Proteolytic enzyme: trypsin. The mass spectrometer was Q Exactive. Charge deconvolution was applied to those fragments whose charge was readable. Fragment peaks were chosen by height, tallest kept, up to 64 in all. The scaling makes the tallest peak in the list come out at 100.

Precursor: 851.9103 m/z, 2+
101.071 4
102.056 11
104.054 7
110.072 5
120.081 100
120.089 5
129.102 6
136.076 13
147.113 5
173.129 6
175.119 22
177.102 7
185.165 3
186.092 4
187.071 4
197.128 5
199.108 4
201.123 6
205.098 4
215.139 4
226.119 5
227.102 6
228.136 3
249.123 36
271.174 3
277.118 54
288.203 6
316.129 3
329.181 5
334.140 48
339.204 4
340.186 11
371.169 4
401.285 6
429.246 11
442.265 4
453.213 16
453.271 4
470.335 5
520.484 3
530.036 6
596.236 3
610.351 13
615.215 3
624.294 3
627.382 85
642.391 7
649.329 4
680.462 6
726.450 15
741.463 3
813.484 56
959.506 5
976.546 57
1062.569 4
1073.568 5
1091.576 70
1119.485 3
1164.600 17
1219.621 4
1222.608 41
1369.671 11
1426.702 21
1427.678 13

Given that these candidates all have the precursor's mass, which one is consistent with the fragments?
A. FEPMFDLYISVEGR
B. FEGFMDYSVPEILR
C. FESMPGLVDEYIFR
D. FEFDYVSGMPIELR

FEGFMDYSVPEILR, candidate B. b and y ions with a match: 3 for A, 13 for B, 3 for C and 6 for D.

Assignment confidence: secure, 99%
Peak annotations:
immonium E 102.056
immonium M 104.054
immonium F 120.081
immonium Y 136.076
y1 175.119
int(GF-CO) 177.102
int(EG) 187.071
int(VP) 197.128
int(PE-CO) 199.108
int(GF) 205.098
int(PE) 227.102
a2 249.123
y2-NH3 271.174
b2 277.118
y2 288.203
b3-H2O 316.129
b3 334.140
int(PEI) 340.186
y3 401.285
int(PEIL) 453.271
y5-NH3 610.351
y5 627.382
y6 726.450
y7 813.484
y8 976.546
y9-H2O 1073.568
y9 1091.576
y10 1222.608
y11 1369.671
y12 1426.702